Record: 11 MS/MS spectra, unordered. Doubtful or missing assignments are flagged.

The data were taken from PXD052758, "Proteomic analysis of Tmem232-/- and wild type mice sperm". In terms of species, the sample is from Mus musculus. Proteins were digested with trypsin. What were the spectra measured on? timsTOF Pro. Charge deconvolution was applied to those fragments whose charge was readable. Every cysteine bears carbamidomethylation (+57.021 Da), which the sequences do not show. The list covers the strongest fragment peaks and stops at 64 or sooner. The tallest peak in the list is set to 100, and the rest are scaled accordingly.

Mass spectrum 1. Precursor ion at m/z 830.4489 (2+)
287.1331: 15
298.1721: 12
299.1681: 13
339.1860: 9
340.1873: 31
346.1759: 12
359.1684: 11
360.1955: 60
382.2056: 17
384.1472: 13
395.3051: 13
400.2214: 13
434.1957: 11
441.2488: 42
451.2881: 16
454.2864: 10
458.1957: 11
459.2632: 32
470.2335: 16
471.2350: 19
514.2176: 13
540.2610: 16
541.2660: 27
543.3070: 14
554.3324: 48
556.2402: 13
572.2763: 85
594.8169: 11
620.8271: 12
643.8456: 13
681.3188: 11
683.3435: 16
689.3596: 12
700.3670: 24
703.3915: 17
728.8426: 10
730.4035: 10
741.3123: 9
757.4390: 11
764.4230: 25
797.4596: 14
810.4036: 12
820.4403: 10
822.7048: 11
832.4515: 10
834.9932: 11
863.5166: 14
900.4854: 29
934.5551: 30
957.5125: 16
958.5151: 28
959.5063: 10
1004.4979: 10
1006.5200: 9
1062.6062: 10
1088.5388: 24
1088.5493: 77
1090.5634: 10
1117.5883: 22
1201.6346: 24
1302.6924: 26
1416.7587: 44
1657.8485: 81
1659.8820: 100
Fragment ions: y3 (360.1955) | y5 (572.2763) | y6 (700.3670) | y7^2 (400.2214) | y8 (900.4854) | y9 (957.5125) | y10 (1088.5493) | y11 (1201.6346) | y12 (1302.6924) | b4 (459.2632) | b6 (703.3915) | y4-17 (458.1957) | y6-17 (683.3435) | b4-18 (441.2488) | b5-18 (554.3324) | prec (1659.8820) | internal TIM (346.1759)
Best candidate: MLITIMGTVKPN(+0.98)ANR
Certainty: 90%
Close rivals: MLITIMGTVKPNAN(+0.98)R [5%]
The site of the modification is ambiguous.
Order not shown by the fragments: M1-I3, P11-N12, A13-R15

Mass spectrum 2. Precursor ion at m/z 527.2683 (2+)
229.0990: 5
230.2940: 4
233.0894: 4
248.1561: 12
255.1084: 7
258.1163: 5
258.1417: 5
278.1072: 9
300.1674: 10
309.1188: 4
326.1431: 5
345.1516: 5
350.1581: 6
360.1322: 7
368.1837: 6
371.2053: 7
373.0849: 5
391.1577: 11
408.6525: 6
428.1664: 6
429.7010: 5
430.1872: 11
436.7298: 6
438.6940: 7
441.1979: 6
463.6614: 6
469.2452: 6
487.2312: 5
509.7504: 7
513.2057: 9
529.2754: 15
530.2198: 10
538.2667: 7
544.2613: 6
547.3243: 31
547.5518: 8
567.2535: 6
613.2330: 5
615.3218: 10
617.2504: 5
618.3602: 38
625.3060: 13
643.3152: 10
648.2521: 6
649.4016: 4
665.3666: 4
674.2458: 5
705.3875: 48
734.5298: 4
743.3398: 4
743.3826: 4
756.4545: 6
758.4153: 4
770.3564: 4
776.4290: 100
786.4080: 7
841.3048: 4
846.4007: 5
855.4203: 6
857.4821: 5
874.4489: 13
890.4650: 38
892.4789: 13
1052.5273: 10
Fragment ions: y2 (248.1561) | y4 (547.3243) | y5 (618.3602) | y6 (705.3875) | y7 (776.4290) | y8 (890.4650) | y7-18 (758.4153) | y8-18^2 (436.7298) | internal WL (300.1674) | internal SAW (345.1516) | internal AWL (371.2053)
Best candidate: YNASAWLTK
Certainty: 99%
Cleavage: one end was not made by the enzyme | Order not shown by the fragments: W6-L7, T8-K9

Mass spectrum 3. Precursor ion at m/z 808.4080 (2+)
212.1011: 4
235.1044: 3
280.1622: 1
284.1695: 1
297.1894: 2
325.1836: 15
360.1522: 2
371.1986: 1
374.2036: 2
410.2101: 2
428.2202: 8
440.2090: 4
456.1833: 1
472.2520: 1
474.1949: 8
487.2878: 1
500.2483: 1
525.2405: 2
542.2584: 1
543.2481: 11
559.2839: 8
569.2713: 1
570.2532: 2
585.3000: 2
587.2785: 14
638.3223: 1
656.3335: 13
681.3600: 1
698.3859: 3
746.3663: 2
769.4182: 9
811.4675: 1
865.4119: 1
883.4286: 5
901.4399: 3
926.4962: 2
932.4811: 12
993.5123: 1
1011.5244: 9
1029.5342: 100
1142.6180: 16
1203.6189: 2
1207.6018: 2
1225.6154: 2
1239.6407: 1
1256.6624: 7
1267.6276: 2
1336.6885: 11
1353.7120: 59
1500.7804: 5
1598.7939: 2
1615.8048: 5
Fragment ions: y2 (284.1695) | y3 (371.1986) | y4 (428.2202) | y5 (543.2481) | y6 (656.3335) | y7 (769.4182) | y8 (932.4811) | y9 (1029.5342) | y10 (1142.6180) | y11 (1256.6624) | y12 (1353.7120) | y13 (1500.7804) | b3 (360.1522) | b4 (474.1949) | b5 (587.2785) | y4-18 (410.2101) | y5-18 (525.2405) | y6-18 (638.3223) | y9-18 (1011.5244) | y11-17 (1239.6407) | y12-17 (1336.6885) | b4-18 (456.1833) | b5-18 (569.2713) | b5-17 (570.2532) | a2 (235.1044) | a5 (559.2839) | prec (1615.8048) | internal PN (212.1011) | internal PNL (325.1836) | internal LPY (374.2036) | internal FPNL (472.2520) | internal LPYL (487.2878) | internal PNLPY (585.3000) | internal PNLPYL (698.3859)
Best candidate: DFPNLPYLIDGSHK
Certainty: 99%
Cleavage: one end was not made by the enzyme | Order not shown by the fragments: H13-K14

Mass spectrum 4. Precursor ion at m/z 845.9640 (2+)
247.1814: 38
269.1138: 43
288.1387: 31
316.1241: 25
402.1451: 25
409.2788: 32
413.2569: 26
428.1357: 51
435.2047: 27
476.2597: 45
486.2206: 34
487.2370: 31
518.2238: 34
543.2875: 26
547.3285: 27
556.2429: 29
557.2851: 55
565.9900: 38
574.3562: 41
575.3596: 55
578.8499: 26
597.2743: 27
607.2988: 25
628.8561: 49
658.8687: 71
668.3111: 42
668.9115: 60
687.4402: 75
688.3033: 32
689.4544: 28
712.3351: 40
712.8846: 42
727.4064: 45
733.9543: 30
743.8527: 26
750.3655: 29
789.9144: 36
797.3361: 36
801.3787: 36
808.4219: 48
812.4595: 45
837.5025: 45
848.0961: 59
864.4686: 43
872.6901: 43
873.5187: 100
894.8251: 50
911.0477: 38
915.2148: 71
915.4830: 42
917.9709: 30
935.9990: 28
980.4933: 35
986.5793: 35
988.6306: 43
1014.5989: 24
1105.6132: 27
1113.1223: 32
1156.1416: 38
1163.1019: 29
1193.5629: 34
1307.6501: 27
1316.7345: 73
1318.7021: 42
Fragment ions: y6 (574.3562) | y7 (687.4402) | y8 (873.5187) | y12 (1316.7345) | y12^2 (658.8687) | b4 (476.2597) | b6-17 (688.3033) | b7-17 (801.3787)
Best candidate: IFNTN(+0.98)NLWISLGAVK
Certainty: 45%
Close rivals: IFNTNN(+0.98)LWISLGAVK [10%]; something else [45%]
The site of the modification is ambiguous.

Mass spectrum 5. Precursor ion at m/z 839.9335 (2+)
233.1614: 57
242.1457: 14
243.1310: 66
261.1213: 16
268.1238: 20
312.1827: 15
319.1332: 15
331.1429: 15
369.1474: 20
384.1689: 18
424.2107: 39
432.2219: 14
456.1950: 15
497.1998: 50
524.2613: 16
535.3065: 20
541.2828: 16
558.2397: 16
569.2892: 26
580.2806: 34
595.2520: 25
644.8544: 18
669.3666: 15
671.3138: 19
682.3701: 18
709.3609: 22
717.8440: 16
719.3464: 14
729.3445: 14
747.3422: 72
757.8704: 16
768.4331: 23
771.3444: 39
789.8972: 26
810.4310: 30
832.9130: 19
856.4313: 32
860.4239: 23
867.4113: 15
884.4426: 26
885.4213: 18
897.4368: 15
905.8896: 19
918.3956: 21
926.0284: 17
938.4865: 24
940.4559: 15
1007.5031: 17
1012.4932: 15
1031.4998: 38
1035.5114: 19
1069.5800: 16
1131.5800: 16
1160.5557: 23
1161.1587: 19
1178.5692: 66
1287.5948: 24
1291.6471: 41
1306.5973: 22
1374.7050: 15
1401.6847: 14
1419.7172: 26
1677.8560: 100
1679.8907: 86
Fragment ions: y9 (1069.5800) | b7 (860.4239) | b8 (1007.5031) | b10 (1178.5692) | b11 (1291.6471) | b12 (1419.7172) | y2-17 (243.1310) | b10-18 (1160.5557) | b12-18 (1401.6847) | a2 (233.1614) | internal FGNI (432.2219)
Best candidate: IFFSDIHFGNIQQI
Certainty: 85%
Close rivals: something else [15%]
Cleavage: one end was not made by the enzyme | Order not shown by the fragments: I1-D5, I6-H7, G9-N10, Q13-I14

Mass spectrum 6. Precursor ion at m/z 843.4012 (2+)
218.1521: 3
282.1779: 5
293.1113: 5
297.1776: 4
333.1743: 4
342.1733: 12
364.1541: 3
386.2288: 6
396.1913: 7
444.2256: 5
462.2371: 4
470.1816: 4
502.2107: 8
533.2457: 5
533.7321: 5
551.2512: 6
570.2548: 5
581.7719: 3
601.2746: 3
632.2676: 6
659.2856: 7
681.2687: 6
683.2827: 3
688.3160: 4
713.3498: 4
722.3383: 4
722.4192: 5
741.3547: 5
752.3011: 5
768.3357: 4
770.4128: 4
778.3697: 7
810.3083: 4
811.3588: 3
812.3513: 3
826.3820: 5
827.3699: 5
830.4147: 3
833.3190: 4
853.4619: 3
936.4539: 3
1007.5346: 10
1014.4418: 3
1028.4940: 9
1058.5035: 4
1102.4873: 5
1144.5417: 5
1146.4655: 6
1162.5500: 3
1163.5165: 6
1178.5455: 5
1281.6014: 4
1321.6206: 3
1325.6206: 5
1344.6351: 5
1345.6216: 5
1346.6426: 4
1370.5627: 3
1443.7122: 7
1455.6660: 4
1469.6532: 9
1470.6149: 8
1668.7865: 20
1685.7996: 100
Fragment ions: -
Best candidate: unidentified

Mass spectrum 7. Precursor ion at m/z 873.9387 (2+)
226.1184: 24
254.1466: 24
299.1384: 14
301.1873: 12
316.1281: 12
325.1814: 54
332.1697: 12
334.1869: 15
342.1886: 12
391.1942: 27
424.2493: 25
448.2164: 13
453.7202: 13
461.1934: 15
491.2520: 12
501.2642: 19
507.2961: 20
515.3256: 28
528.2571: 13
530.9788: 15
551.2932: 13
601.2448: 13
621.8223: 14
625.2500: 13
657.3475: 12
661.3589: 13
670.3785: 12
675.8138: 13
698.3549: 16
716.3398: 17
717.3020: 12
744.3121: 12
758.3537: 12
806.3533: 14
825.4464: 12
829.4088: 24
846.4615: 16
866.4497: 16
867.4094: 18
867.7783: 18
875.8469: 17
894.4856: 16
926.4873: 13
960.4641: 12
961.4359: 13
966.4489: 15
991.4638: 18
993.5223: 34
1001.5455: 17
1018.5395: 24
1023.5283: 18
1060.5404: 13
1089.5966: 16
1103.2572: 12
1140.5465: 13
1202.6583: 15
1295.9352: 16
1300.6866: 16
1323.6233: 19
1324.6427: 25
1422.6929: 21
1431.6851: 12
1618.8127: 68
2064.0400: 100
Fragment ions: y3 (448.2164) | y11 (1323.6233) | y12 (1422.6929) | y14 (1618.8127) | b3 (226.1184) | b4 (325.1814) | b5 (424.2493) | y5-17 (657.3475) | y15-18^2 (829.4088) | b6-18 (507.2961)
Best candidate: AGPVVTDN(+0.98)GNFILDWK
Certainty: 35%
Close rivals: AGPVVTDNGN(+0.98)FILDWK [5%]; something else [60%]
The site of the modification is ambiguous.

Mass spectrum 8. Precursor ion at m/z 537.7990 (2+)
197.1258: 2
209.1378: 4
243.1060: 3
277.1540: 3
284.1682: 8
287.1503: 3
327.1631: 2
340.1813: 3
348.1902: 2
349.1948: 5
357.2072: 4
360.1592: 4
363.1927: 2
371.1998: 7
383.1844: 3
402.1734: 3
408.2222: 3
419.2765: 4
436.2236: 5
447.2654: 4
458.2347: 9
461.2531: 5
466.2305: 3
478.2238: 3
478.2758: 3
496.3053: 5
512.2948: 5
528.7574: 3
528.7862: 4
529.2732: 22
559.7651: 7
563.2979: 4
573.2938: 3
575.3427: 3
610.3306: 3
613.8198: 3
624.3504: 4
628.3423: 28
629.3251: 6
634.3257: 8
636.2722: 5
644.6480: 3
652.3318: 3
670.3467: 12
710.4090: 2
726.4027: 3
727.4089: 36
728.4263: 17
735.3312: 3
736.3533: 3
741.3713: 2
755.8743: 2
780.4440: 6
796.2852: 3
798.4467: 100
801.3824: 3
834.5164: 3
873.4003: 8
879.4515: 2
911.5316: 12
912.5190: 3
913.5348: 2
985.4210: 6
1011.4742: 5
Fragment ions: y2 (284.1682) | y3 (371.1998) | y4 (458.2347) | y5 (529.2732) | y6 (628.3423) | y7 (727.4089) | y8 (798.4467) | y9 (911.5316) | b2 (277.1540) | b3 (348.1902) | b4 (447.2654) | y6-18 (610.3306) | y8-18 (780.4440)
Best candidate: YLAVVASSHK
Certainty: 99%
Cleavage: one end was not made by the enzyme | Order not shown by the fragments: H9-K10

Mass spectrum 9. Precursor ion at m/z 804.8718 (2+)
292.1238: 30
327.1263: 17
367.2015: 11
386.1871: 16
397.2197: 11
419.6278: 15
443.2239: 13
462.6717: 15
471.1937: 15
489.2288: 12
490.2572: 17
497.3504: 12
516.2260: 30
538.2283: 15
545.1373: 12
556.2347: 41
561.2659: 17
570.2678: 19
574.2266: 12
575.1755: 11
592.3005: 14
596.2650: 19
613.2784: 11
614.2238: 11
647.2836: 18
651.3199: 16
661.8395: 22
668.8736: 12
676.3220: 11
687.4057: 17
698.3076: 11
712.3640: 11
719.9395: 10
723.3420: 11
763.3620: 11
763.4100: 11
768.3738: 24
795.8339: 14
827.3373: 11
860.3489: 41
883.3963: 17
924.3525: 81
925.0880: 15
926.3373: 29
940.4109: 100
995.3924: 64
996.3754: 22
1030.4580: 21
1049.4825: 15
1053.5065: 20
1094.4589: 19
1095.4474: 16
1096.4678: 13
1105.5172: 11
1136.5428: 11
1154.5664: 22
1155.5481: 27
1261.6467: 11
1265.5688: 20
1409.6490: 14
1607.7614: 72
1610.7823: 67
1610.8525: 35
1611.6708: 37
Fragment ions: y6 (768.3738) | y7 (883.3963) | y8 (940.4109) | y9 (1053.5065) | y10 (1154.5664) | y12^2 (723.3420) | b4 (556.2347) | b9 (1049.4825) | y10-18 (1136.5428) | y11-17 (1265.5688) | b4-18 (538.2283) | b5-18 (651.3199) | b9-18^2 (516.2260)
Best candidate: YYQTIGN(+0.98)HASYYK
Certainty: 98%
Order not shown by the fragments: Y2-Q3, H8-A9, S10-K13

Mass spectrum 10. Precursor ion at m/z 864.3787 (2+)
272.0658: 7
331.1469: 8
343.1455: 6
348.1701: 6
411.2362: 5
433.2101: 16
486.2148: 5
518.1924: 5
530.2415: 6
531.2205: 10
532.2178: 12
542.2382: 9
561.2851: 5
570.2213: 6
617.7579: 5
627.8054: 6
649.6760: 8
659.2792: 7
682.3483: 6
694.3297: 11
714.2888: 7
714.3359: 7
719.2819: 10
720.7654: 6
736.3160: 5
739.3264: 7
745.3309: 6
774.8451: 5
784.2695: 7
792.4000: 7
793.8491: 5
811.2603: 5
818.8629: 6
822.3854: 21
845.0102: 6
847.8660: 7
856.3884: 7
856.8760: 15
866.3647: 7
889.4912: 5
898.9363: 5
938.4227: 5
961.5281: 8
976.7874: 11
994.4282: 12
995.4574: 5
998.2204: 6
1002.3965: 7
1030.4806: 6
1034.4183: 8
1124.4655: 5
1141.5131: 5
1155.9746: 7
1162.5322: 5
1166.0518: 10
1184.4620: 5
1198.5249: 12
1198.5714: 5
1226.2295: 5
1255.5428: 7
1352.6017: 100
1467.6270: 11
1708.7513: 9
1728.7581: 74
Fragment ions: y4 (433.2101) | y7 (694.3297) | y8 (822.3854) | y10 (994.4282) | y11 (1141.5131) | y12 (1198.5249) | y13 (1255.5428) | y14 (1352.6017) | b6 (530.2415) | b11 (1034.4183) | y11-17 (1124.4655) | b7-17 (570.2213) | internal PGGFGN(+0.98) (531.2205)
Best candidate: FGGNPGGFGN(+0.98)QGGFGNSR
Certainty: 90%
Order not shown by the fragments: F1-N4, G9-N10, G12-F14, G15-R18

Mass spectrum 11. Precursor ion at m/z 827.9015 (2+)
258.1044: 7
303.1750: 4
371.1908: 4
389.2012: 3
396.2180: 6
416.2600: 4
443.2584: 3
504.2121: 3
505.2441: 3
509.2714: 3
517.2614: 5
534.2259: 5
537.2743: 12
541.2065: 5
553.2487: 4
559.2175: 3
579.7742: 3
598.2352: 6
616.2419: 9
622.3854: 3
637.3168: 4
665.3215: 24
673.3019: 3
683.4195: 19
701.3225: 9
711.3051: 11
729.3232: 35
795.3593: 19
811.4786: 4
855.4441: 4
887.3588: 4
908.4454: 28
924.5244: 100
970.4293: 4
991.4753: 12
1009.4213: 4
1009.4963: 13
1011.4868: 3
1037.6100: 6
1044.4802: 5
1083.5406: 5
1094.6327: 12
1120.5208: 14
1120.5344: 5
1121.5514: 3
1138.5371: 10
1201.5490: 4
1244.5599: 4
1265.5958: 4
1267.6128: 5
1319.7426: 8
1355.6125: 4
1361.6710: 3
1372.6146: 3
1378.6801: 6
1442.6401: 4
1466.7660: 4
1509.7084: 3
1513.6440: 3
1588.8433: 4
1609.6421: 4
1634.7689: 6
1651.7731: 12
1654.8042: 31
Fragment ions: y3 (389.2012) | y4 (517.2614) | b5 (537.2743) | b7 (795.3593) | b8 (908.4454) | b9 (1009.4963) | b9^2 (505.2441) | b10 (1138.5371) | y2-18 (258.1044) | y3-18 (371.1908) | b9-18 (991.4753) | b10-18 (1120.5208) | b12-18 (1361.6710)
Best candidate: HTQAVEELTEQLEQ
Certainty: 90%
Cleavage: one end was not made by the enzyme | Order not shown by the fragments: H1-V5, L12-Q14